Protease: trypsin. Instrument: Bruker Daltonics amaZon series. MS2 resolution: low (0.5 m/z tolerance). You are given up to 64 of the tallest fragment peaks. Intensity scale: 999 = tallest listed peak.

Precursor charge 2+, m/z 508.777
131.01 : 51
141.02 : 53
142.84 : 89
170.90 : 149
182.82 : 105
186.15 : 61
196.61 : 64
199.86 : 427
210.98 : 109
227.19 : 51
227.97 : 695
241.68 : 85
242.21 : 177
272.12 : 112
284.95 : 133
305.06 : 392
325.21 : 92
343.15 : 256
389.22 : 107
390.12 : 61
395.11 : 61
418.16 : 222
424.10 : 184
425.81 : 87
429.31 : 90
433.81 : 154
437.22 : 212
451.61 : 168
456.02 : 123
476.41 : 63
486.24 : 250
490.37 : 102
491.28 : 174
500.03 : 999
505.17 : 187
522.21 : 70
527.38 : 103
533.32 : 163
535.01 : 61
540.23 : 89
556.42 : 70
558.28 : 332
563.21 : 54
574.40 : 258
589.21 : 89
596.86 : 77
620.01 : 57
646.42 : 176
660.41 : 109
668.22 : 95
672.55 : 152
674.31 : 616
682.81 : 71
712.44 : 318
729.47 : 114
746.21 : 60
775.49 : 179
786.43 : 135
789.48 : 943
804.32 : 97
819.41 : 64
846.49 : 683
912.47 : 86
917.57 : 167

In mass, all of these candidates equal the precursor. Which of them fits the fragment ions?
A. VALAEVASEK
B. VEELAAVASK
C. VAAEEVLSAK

VAAEEVLSAK (C). Ion matches (b and y): 6 for A, 4 for B and 11 for C.

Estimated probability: 99%
Assignments: 242.21 b3; 305.06 y3; 343.15 a4; 418.16 y4; 500.03 prec-H2O 2+; 646.42 y6; 712.44 b7; 775.49 y7; 846.49 y8; 917.57 y9